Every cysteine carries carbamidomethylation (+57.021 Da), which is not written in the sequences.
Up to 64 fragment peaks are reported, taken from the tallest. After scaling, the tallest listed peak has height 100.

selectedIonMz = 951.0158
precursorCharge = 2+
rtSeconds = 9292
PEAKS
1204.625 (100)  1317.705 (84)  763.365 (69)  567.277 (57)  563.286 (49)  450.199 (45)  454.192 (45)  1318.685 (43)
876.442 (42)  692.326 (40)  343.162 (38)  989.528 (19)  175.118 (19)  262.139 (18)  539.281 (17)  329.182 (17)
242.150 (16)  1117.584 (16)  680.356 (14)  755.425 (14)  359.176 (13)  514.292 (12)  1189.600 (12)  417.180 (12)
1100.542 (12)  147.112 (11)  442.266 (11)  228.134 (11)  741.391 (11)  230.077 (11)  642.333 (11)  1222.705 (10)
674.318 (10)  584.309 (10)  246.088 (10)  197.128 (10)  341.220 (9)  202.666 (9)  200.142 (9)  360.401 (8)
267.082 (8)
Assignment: GALDNLLSQLIAELGMDK (high, 90%)
Formula: C82H141N21O28S; Intensity explained: 76%; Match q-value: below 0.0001; Protein: E3 ubiquitin-protein ligase UBR4 (UBR4, Q5T4S7); Protein positions: 3019-3036; Organism: Homo sapiens; Precursor neutral mass: 1900.017 Da; Residues whose order the peaks leave open: G1-L3, D4-L6, G15-M16
Assigned peaks: 147.112: y1, 228.134: int. NL, 230.077: int. DN, 242.150: b3, 262.139: y2, 329.182: int. LSQ, 343.162: int. LDN, 417.180: int. LGMD, 442.266: int. LLSQ, 450.199: y4, 454.192: b5-NH3, 563.286: y5, 567.277: b6-NH3, 584.309: b6, 674.318: y6-H2O, 680.356: b7-NH3, 692.326: y6, 763.365: y7, 876.442: y8, 989.528: y9, 1117.584: y10, 1204.625: y11, 1317.705: y12

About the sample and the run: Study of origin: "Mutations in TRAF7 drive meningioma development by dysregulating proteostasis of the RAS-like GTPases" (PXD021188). The sample under study is from Homo sapiens. Proteins were proteolysed with trypsin. The mass spectrometer was Q Exactive HF.